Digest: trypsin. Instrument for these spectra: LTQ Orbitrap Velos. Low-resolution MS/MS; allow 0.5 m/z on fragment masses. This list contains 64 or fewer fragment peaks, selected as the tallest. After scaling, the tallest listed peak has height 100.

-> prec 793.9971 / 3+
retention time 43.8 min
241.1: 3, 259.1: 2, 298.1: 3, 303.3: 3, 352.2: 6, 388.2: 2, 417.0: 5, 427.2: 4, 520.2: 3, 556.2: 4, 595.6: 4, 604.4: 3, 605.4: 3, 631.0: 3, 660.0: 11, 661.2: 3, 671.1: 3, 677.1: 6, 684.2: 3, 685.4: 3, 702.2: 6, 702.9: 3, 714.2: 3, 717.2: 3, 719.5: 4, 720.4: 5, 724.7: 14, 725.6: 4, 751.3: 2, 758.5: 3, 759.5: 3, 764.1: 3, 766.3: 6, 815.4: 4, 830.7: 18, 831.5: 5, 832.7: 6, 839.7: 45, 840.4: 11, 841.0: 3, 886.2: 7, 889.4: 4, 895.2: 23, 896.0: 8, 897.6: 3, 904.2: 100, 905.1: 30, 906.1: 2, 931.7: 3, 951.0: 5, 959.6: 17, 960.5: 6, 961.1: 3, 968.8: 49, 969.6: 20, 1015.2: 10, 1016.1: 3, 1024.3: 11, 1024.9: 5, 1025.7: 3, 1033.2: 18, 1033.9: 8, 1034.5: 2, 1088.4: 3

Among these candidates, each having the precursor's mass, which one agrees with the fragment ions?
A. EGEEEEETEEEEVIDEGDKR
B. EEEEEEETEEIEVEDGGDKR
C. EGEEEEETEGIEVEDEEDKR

A = EGEEEEETEEEEVIDEGDKR. Series b and y, matched ions: 14 for A, 4 for B and 10 for C.

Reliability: 0.99
Annotation:
303.3: y2 +KR
604.4: y5 +EGD
660.0: y11(2+)
724.7: y12(2+) +E
839.7: y14(2+) +ET
904.2: y15(2+) +E
968.8: y16(2+) +E
1033.2: y17(2+) +E
895.2: y15-H2O(2+)
959.6: y16-H2O(2+)
298.1: b3-H2O
427.2: b4-H2O
556.2: b5-H2O
1024.3: y17-H2O(2+) or y17-NH3(2+)